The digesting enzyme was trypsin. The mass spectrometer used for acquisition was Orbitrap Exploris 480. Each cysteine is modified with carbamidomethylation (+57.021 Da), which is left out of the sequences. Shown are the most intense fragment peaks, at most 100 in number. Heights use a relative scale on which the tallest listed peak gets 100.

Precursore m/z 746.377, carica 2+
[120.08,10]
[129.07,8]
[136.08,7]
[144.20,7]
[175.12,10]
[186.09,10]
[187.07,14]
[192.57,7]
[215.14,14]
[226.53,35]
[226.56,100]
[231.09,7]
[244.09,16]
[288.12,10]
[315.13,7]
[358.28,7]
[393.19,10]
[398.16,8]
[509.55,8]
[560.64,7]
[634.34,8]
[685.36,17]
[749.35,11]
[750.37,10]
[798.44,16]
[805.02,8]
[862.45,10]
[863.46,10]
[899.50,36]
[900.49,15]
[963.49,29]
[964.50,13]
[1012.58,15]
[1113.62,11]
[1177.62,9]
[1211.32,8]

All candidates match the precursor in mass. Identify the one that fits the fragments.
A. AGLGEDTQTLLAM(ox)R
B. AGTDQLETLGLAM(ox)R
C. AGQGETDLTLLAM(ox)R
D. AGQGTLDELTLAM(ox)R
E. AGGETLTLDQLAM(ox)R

E, which is AGGETLTLDQLAM(ox)R. Matched b and y fragment ions: 3 for A, 3 for B, 3 for C, 3 for D and 10 for E.

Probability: 0.99
Fragment assignments:
ion	m/z
y8	963.49
y6-CH4SO	685.36
internal GGE	244.09
y7-CH4SO	798.44
y9-CH4SO	1012.58
y10-CH4SO	1113.62
y6	749.35
y7 M+1	863.46
internal GET	288.12
y7	862.45
y1	175.12
b3	186.09
y3	393.19
y10	1177.62
b2	129.07
b5-H2O	398.16
y5	634.34
b4	315.13